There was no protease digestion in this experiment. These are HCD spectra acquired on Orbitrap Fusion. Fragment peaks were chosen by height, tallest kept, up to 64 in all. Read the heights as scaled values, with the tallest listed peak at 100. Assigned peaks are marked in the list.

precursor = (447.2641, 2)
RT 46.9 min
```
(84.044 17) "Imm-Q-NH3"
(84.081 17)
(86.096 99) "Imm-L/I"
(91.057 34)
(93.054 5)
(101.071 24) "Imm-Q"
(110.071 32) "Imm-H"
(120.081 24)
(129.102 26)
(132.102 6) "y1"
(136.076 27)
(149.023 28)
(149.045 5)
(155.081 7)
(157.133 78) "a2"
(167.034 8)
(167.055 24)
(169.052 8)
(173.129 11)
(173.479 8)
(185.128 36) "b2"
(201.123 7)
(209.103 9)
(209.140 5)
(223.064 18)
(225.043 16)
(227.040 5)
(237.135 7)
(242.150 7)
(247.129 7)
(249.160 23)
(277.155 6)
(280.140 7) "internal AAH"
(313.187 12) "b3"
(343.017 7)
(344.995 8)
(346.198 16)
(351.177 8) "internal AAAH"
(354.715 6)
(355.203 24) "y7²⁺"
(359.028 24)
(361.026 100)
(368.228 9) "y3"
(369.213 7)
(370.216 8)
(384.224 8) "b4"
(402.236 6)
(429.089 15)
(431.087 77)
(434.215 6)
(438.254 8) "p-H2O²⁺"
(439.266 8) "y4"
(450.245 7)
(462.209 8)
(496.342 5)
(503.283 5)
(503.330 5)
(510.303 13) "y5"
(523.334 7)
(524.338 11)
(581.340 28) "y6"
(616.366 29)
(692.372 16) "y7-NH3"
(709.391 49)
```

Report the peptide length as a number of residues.
It contains 9 residues.

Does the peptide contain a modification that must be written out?
No, none to report.

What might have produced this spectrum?
ALQAAAHVL (99%)

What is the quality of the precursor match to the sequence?
Theoretical m/z = 447.2638, thus error = +0.7 ppm.

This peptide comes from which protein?
Zinc finger HIT domain-containing protein 2 (ZNHIT2, Q9UHR6), residues 263 to 271.

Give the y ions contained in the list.
y1, y3, y4, y5, y6 and y7.